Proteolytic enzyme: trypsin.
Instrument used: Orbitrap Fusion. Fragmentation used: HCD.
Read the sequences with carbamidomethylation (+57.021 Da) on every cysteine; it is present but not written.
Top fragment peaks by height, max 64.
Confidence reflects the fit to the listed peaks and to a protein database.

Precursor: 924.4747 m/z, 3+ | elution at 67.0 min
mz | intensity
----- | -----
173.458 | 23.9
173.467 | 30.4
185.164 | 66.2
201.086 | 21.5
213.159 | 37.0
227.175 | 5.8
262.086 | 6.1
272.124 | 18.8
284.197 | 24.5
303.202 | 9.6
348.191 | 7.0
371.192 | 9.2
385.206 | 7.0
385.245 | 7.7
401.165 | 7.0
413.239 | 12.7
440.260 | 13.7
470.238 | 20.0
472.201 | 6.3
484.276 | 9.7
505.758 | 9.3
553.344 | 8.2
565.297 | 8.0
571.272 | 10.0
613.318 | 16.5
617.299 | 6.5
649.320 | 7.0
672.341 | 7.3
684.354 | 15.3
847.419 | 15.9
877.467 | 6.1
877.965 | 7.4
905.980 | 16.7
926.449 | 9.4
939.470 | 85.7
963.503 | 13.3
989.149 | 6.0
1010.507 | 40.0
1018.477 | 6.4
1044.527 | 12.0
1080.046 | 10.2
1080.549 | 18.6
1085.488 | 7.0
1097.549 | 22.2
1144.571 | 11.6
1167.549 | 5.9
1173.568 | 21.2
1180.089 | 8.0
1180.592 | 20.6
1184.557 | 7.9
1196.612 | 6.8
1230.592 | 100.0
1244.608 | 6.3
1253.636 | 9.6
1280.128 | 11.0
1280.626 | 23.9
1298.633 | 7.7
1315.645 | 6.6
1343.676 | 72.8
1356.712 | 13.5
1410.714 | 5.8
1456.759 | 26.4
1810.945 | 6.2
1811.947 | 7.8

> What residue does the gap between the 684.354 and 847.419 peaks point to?
A residue mass of 163.063, that of tyrosine (Y), matches the observed gap of 163.065.

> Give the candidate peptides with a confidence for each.
VIAEAEAYNGPSLIIGYAPCELHGVK - 99%

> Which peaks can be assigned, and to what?
1230.592: y11, 939.470: y8, 1343.676: y12, 185.164: a2, 1010.507: y9, 213.159: b2, 1456.759: y13, 284.197: b3, 1280.626: y24++ M+1, 201.086: AE internal, 1173.568: y10, 1180.592: y22++ M+1, 470.238: y8++, 272.124: AEA internal, 1080.549: y20++ M+1, 905.980: y17++, 613.318: b6, 847.419: b8, 684.354: b7, 440.260: y4, 413.239: b4, 1044.527: y19++, 1144.571: y21++, 1280.128: y24++, 1080.046: y20++, 484.276: b5, 303.202: y3, 505.758: y9++, 553.344: y5, 1180.089: y22++, 1184.557: b12-H2O, 1811.947: y17 M+1, 1298.633: b13-NH3, 385.245: a4, 877.965: y16++ M+1, 672.341: y12++, 385.206: IAEA internal, 401.165: AEAE internal, 1315.645: b13, 1018.477: b10, 1244.608: y23++, 1810.945: y17, 877.467: y16++, 227.175: LI internal, 1410.714: b14-H2O

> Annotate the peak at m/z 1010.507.
m/z 1010.507 is identified as y9, representing the last 9 residues (APCELHGVK), charge 1+.

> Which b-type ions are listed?
b2, b3, b4, b5, b6, b7, b8, b10 and b13.